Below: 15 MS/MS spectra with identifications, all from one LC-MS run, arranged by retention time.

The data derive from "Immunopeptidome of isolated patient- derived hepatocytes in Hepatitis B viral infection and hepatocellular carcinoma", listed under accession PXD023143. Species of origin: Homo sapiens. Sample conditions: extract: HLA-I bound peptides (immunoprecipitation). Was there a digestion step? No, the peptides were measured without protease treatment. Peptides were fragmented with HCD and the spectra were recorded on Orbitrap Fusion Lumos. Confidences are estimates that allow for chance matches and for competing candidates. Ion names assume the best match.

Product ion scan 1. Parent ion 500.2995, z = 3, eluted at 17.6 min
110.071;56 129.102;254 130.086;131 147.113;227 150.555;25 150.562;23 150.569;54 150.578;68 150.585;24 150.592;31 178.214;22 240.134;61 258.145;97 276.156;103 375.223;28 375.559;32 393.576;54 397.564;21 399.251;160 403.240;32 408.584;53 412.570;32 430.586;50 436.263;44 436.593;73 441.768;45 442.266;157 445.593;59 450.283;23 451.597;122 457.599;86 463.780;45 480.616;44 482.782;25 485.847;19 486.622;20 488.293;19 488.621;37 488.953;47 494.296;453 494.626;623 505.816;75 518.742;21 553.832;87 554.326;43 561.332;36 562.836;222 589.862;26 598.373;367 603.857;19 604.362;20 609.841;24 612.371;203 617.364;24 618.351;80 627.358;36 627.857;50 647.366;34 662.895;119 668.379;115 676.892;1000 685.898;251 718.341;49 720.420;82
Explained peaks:
  147.11 y1
  276.16 y2
  375.22 y3
  617.36 y5
  441.77 b7²⁺
  505.82 b8²⁺
  562.84 b9²⁺
  612.37 b10²⁺
  676.89 b11²⁺
  129.10 y1-H2O
  130.09 y1-NH3
  258.15 y2-H2O
  662.90 y11-H2O²⁺
  553.83 b9-H2O²⁺
  554.33 b9-NH3²⁺
  603.86 b10-NH3²⁺
  668.38 b11-NH3²⁺
  494.30 p-H2O³⁺
  494.63 p-NH3³⁺
  604.36 b10-NH3²⁺ 13C
Interpretation: RLRKQAEKNVEK - 90%
Mods: none
Intensity explained: 59%
Cleavages seen: 5 of 11
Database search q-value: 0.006
Observed mass: 1497.877 Da
Stretches of unproven order: R1-E7

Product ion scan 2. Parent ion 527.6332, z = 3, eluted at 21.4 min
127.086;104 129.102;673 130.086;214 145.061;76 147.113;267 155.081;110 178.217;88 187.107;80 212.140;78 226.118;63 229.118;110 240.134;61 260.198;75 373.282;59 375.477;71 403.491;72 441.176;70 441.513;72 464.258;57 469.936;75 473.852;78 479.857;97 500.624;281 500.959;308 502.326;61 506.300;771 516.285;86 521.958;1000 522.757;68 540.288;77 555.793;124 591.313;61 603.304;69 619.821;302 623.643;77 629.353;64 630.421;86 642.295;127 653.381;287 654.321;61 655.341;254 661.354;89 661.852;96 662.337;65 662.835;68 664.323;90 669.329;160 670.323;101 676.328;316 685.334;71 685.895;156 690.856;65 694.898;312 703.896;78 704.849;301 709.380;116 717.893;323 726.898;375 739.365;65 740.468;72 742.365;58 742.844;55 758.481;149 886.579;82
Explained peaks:
  147.11 y1
  260.20 y2
  373.28 y3
  502.33 y4
  630.42 y5
  758.48 y6
  886.58 y7
  653.38 y10²⁺
  726.90 y11²⁺
  540.29 b8²⁺
  661.35 b10²⁺
  717.89 b11²⁺
  129.10 y1-H2O
  130.09 y1-NH3
  740.47 y6-H2O
  694.90 y11-CH4SO²⁺
  212.14 b2-CH4SO
  709.38 b11-NH3²⁺
  506.30 p-CH4SO³⁺
  521.96 p-NH3³⁺
  661.85 b10²⁺ 13C
Interpretation: KM(ox)YQQKQKELLK - 99%
Mods: oxidation on M2
Intensity explained: 52%
Cleavages seen: 9 of 11
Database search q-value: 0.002
Observed mass: 1579.878 Da
Stretches of unproven order: Y3-Q5

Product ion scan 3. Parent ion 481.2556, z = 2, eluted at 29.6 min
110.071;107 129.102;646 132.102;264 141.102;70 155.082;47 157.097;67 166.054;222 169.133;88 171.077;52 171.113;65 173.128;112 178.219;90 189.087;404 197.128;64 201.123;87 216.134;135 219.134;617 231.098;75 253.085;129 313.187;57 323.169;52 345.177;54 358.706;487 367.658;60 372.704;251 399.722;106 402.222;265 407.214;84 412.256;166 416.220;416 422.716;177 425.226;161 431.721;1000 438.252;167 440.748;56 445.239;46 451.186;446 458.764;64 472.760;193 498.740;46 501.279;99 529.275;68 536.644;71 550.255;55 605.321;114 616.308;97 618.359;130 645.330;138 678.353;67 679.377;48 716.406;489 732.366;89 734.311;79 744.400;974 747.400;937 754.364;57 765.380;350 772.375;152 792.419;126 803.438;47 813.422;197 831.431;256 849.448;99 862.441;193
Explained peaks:
  166.05 y1
  253.09 y2
  451.19 y4
  550.26 y5
  678.35 y6
  765.38 y7
  862.44 y8
  431.72 y8²⁺
  197.13 b2
  412.26 b4
  189.09 y2-CH4SO
  399.72 y8-CH4SO²⁺
  422.72 y8-H2O²⁺
  169.13 a2
  313.19 internal PSK
Interpretation: VPSKVPTSM(ox) - 99%
Mods: oxidation on M9
Intensity explained: 28%
Cleavages seen: 7 of 8
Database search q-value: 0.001
Observed mass: 960.497 Da
Stretches of unproven order: P6-T7

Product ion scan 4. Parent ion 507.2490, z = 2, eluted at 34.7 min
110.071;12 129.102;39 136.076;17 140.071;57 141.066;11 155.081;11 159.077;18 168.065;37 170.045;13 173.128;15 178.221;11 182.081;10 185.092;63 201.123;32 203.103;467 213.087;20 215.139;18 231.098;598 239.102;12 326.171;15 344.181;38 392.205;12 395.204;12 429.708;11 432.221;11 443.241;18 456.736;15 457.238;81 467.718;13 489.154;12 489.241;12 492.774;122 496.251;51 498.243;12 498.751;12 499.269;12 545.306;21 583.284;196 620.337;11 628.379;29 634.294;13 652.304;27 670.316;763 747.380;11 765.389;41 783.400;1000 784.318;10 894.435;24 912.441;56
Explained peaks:
  182.08 y1
  239.10 y2
  395.20 y3
  496.25 y4
  583.28 y5
  670.32 y6
  783.40 y7
  392.21 y7²⁺
  912.44 y8
  231.10 b2
  344.18 b3
  652.30 y6-H2O
  765.39 y7-H2O
  894.44 y8-H2O
  213.09 b2-H2O
  326.17 b3-H2O
  203.10 a2
  498.24 p-H2O²⁺
  173.13 internal LS-CO
  201.12 internal LS
  432.22 internal SSTR
  136.08 imm Y
Interpretation: TELSSTRGY - 99%
Mods: none
Intensity explained: 83%
Cleavages seen: 8 of 8
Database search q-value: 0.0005
Observed mass: 1012.483 Da
Stretches of unproven order: none

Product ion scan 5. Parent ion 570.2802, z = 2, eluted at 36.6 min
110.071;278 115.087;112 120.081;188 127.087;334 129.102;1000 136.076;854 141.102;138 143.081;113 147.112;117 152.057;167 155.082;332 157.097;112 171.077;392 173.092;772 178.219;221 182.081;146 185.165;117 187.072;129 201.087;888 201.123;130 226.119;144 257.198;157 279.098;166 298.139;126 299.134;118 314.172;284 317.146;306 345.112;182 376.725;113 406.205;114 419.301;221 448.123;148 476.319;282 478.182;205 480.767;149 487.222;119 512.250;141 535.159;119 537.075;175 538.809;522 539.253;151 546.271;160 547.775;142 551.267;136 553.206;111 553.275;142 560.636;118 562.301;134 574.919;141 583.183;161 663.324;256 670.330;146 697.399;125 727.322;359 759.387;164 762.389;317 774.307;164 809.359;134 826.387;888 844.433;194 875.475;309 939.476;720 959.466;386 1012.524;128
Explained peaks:
  182.08 y1
  727.32 y5
  826.39 y6
  939.48 y7
  201.09 b2
  314.17 b3
  697.40 b6
  844.43 b7
  279.10 y2-NH3
  553.21 y4-H2O
  663.32 y5-CH4SO
  762.39 y6-CH4SO
  809.36 y6-NH3
  875.48 y7-CH4SO
  173.09 a2
  136.08 imm Y
Interpretation: AEIVRQM(ox)NY - 99%
Mods: oxidation on M7
Intensity explained: 41%
Cleavages seen: 6 of 8
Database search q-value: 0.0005
Observed mass: 1138.546 Da
Stretches of unproven order: A1-E2, R5-Q6

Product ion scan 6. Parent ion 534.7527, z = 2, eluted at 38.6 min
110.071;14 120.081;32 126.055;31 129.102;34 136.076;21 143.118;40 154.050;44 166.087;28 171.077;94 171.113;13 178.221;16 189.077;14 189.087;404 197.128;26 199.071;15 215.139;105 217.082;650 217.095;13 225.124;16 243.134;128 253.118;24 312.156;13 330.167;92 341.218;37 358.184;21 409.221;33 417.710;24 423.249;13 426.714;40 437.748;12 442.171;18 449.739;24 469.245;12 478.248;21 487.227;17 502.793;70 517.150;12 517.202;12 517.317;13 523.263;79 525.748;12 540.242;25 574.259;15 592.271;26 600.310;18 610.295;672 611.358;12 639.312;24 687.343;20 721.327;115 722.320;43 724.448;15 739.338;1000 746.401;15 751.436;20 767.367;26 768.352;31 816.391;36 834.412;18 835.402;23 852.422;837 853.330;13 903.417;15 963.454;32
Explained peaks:
  166.09 y1
  253.12 y2
  409.22 y3
  523.26 y4
  610.30 y5
  739.34 y6
  852.42 y7
  426.71 y7²⁺
  217.08 b2
  330.17 b3
  816.39 b7
  903.42 b8
  721.33 y6-H2O
  834.41 y7-H2O
  835.40 y7-NH3
  417.71 y7-H2O²⁺
  963.45 y8-H2O
  199.07 b2-H2O
  312.16 b3-H2O
  189.09 a2
  525.75 p-H2O²⁺
  215.14 internal EI-CO
  225.12 internal EI-H2O
  243.13 internal EI
  358.18 internal SNR
  487.23 internal ESNR
  120.08 imm F
Interpretation: SEIESNRSF - 99%
Mods: none
Intensity explained: 83%
Cleavages seen: 7 of 8
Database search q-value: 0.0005
Observed mass: 1067.491 Da
Stretches of unproven order: S1-E2

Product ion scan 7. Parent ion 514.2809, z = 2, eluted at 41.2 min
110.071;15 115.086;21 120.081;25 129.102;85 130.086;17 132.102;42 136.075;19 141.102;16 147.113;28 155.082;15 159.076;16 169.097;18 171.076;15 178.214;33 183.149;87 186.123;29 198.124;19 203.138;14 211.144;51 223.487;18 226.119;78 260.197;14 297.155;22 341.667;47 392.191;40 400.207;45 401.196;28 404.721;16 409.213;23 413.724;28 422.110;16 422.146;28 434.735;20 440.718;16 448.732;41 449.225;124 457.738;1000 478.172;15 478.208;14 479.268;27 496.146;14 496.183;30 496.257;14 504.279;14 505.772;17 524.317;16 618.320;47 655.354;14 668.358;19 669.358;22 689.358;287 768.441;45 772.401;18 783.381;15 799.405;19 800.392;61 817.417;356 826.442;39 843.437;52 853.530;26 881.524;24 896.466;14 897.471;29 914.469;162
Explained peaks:
  132.10 y1
  504.28 y4
  618.32 y5
  689.36 y6
  817.42 y7
  409.21 y7²⁺
  914.47 y8
  457.74 y8²⁺
  211.14 b2
  896.47 b8
  448.73 b8²⁺
  799.41 y7-H2O
  800.39 y7-NH3
  400.21 y7-H2O²⁺
  449.23 y8-NH3²⁺
  183.15 a2
  505.77 p-NH3²⁺
  198.12 internal PQ-CO
  226.12 internal PQ
  297.16 internal PQA
Interpretation: LPQANRDTL - 99%
Mods: none
Intensity explained: 70%
Cleavages seen: 6 of 8
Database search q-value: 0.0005
Observed mass: 1026.547 Da
Stretches of unproven order: R6-T8

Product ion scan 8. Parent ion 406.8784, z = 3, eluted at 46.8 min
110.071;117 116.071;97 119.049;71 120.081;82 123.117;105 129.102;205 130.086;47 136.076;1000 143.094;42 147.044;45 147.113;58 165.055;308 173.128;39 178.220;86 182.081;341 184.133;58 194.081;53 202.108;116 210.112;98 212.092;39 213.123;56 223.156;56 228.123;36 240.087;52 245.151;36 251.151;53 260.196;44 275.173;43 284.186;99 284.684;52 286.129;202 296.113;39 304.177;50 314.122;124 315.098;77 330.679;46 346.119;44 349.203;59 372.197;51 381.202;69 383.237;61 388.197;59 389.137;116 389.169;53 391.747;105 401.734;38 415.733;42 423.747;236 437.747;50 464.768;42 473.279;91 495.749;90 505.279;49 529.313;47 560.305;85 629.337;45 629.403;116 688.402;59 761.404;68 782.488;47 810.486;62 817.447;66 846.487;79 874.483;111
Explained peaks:
  182.08 y1
  330.68 b5²⁺
  761.40 b6
  381.20 b6²⁺
  874.48 b7
  437.75 b7²⁺
  372.20 b3-NH3
  810.49 b7-CH4SO
  846.49 a7
  136.08 imm Y
Interpretation: KM(ox)LRDTLYY - 98%
Mods: oxidation on M2
Intensity explained: 31%
Cleavages seen: 4 of 8
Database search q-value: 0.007
Observed mass: 1217.613 Da
Stretches of unproven order: K1-D5

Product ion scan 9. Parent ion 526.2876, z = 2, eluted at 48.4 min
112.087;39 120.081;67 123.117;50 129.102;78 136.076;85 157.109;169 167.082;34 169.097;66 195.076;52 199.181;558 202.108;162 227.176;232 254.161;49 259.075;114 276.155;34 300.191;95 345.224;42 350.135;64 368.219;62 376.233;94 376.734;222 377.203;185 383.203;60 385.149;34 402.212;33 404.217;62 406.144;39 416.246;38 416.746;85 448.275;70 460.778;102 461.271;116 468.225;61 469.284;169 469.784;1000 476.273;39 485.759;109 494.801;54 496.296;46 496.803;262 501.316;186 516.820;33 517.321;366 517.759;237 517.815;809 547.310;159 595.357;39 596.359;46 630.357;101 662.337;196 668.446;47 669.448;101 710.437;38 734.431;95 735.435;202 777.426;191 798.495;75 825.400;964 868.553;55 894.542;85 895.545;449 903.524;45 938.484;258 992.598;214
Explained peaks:
  276.16 y2
  377.20 y3
  476.27 y4
  547.31 y5
  662.34 y6
  825.40 y7
  938.48 y8
  227.18 b2
  129.10 y1-H2O
  199.18 a2
  350.14 internal YDA
  136.08 imm Y
Interpretation: ILYDAVTEK - 99%
Mods: none
Intensity explained: 29%
Cleavages seen: 7 of 8
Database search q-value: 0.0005
Observed mass: 1050.561 Da
Stretches of unproven order: E8-K9
Apparently also in the isolation window: RPELVRPAL (2+), giving b2 254.16, y3 300.19, b3 383.20, b5 595.36, y6 668.45, y8 894.54

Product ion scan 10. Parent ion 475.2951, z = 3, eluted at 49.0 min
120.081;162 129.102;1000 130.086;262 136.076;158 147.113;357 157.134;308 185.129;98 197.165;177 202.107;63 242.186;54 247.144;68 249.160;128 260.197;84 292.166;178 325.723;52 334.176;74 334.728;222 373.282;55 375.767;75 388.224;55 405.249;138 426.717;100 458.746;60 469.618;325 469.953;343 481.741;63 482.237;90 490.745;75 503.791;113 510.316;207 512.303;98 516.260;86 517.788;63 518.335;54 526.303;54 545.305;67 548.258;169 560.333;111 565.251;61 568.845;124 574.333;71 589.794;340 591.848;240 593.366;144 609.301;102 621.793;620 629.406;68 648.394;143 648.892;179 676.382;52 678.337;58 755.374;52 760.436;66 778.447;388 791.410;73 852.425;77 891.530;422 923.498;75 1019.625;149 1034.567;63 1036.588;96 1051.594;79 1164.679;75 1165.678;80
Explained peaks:
  147.11 y1
  260.20 y2
  373.28 y3
  593.37 y5
  778.45 y7
  891.53 y8
  1019.63 y9
  510.32 y9²⁺
  591.85 y10²⁺
  648.39 y11²⁺
  242.19 b2
  405.25 b3
  1051.59 b9
  526.30 b9²⁺
  1164.68 b10
  129.10 y1-H2O
  130.09 y1-NH3
  518.34 y4-H2O
  388.22 b3-NH3
  629.41 b5-NH3
  1034.57 b9-NH3
  517.79 b9-NH3²⁺
  574.33 b10-NH3²⁺
  469.62 p-NH3³⁺
  334.18 internal GYL
  136.08 imm Y
  469.95 p-NH3³⁺ 13C
  648.89 y11²⁺ 13C
  1165.68 b10 13C
Interpretation: KIYKIGQGYLIK - 99%
Mods: none
Intensity explained: 55%
Cleavages seen: 9 of 11
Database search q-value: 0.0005
Observed mass: 1422.863 Da
Stretches of unproven order: G6-Q7, G8-Y9

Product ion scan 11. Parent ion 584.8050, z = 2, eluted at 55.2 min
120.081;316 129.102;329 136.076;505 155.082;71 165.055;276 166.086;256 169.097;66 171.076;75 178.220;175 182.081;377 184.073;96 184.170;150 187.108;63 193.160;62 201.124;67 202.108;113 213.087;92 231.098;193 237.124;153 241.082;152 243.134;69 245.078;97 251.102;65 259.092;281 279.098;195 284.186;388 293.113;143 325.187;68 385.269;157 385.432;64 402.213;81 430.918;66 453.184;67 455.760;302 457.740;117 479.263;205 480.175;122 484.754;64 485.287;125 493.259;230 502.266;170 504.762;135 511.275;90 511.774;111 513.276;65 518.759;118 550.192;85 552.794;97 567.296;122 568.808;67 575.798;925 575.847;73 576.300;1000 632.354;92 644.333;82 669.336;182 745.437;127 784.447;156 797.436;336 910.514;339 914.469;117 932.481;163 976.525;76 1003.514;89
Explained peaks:
  166.09 y1
  237.12 y2
  669.34 y5
  797.44 y6
  910.51 y7
  455.76 y7²⁺
  259.09 b2
  932.48 b7
  1003.51 b8
  502.27 b8²⁺
  511.28 y8-H2O²⁺
  511.77 y8-NH3²⁺
  241.08 b2-H2O
  914.47 b7-H2O
  457.74 b7-H2O²⁺
  493.26 b8-H2O²⁺
  231.10 a2
  575.80 p-H2O²⁺
  243.13 internal EL
  120.08 imm F
  576.30 p-H2O²⁺ 13C
Interpretation: EELKRFEAF - 99%
Mods: none
Intensity explained: 49%
Cleavages seen: 5 of 8
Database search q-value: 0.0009
Observed mass: 1167.595 Da
Stretches of unproven order: R5-E7

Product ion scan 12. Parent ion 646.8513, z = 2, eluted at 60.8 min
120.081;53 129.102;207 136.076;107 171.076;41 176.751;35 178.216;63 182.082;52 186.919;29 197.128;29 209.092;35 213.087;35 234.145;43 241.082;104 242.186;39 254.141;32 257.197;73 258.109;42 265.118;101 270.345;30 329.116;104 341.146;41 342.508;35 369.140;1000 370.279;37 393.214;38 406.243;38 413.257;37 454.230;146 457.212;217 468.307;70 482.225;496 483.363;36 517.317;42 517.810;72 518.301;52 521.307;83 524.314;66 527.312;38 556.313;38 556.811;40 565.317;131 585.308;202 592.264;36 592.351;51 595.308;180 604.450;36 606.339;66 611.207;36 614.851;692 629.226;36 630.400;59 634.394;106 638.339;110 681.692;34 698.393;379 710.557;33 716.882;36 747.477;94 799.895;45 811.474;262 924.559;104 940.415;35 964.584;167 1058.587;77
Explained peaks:
  182.08 y1
  329.12 y2
  457.21 y3
  585.31 y4
  698.39 y5
  811.47 y6
  406.24 y6²⁺
  924.56 y7
  241.08 b2
  369.14 b3
  482.23 b4
  595.31 b5
  964.58 b8
  556.31 b9²⁺
  265.12 y2-CH4SO
  393.21 y3-CH4SO
  521.31 y4-CH4SO
  634.39 y5-CH4SO
  747.48 y6-CH4SO
  518.30 y8-NH3²⁺
  213.09 a2
  341.15 a3
  454.23 a4
  614.85 p-CH4SO²⁺
  638.34 p-NH3²⁺
  242.19 internal LK
  257.20 internal KK
  258.11 internal EQ
  370.28 internal LKK
  483.36 internal LLKK
  517.32 internal LKKM(ox)
  136.08 imm Y
  556.81 b9²⁺ 13C
Interpretation: (pyro)-QEQLLLKKM(ox)Y - 99%
Mods: cyclisation to pyroglutamate on the N-terminus and oxidation on M9
Intensity explained: 76%
Cleavages seen: 8 of 9
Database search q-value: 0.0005
Observed mass: 1291.688 Da
Stretches of unproven order: Q1-E2

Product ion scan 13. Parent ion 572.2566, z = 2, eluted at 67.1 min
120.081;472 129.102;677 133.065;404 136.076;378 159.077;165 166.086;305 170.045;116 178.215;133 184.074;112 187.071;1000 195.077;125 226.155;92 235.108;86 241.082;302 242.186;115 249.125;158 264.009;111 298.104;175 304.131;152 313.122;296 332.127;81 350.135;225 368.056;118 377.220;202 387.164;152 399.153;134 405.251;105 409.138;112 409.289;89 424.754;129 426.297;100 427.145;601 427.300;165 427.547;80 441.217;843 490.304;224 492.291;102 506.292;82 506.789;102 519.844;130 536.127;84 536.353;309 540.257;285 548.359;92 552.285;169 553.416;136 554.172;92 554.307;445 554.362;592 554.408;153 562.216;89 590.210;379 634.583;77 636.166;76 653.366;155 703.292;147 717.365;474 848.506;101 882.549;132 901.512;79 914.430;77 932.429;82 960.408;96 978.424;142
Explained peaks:
  166.09 y1
  313.12 y2
  441.22 y3
  717.37 y5
  241.08 b2
  298.10 b3
  427.15 b4
  590.21 b5
  703.29 b6
  978.42 b8
  249.13 y2-CH4SO
  377.22 y3-CH4SO
  490.30 y4-CH4SO
  653.37 y5-CH4SO
  409.14 b4-H2O
  914.43 b8-CH4SO
  960.41 b8-H2O
  399.15 a4
  562.22 a5
  540.26 p-CH4SO²⁺
  332.13 internal GEY-H2O
  350.14 internal GEY
  405.25 internal YIK
  552.29 internal YIKM(ox)
  120.08 imm F
  136.08 imm Y
Interpretation: (pyro)-QEGEYIKM(ox)F - 99%
Mods: cyclisation to pyroglutamate on the N-terminus and oxidation on M8
Intensity explained: 49%
Cleavages seen: 7 of 8
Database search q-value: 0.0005
Observed mass: 1142.499 Da
Stretches of unproven order: Q1-E2

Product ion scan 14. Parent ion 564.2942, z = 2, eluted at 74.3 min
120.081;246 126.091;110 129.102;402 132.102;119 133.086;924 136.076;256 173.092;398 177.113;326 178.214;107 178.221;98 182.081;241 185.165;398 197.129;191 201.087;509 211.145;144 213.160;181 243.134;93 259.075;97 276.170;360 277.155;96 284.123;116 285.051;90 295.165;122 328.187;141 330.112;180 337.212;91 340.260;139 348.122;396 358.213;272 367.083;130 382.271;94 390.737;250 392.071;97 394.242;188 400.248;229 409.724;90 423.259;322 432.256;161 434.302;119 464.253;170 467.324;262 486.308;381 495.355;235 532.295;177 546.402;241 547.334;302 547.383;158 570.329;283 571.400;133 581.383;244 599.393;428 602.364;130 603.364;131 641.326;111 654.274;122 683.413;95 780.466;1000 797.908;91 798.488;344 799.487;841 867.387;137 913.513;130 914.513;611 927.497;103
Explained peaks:
  182.08 y1
  295.17 y2
  423.26 y3
  570.33 y4
  683.41 y5
  780.47 y6
  390.74 y6²⁺
  927.50 y7
  464.25 y7²⁺
  201.09 b2
  348.12 b3
  277.16 y4-NH3²⁺
  432.26 y7-CH4SO²⁺
  284.12 b3-CH4SO
  330.11 b3-H2O
  641.33 b6-CH4SO
  173.09 a2
  532.30 p-CH4SO²⁺
  358.21 internal PLF
  486.31 internal PLFK
  599.39 internal PLFKL
  120.08 imm F
  136.08 imm Y
Interpretation: AEM(ox)PLFKLY - 99%
Mods: oxidation on M3
Intensity explained: 41%
Cleavages seen: 7 of 8
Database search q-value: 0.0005
Observed mass: 1126.574 Da
Stretches of unproven order: A1-E2

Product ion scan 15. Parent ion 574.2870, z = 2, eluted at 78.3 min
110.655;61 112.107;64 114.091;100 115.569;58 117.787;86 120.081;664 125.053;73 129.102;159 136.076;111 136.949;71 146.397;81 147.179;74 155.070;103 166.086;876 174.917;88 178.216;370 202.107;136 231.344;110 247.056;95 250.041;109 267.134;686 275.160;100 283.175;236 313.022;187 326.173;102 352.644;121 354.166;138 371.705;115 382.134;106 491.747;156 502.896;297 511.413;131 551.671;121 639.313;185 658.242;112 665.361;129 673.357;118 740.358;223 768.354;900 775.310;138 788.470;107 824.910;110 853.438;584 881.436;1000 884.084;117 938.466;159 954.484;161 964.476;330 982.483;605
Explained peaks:
  166.09 y1
  267.13 y2
  665.36 y5
  354.17 b3
  639.31 b5
  768.35 b6
  881.44 b7
  982.48 b8
  491.75 b8²⁺
  964.48 b8-H2O
  326.17 a3
  740.36 a6
  853.44 a7
  120.08 imm F
Interpretation: (pyro)-QELEREITF - 99%
Mods: cyclisation to pyroglutamate on the N-terminus
Intensity explained: 60%
Cleavages seen: 6 of 8
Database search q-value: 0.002
Observed mass: 1146.559 Da
Stretches of unproven order: Q1-L3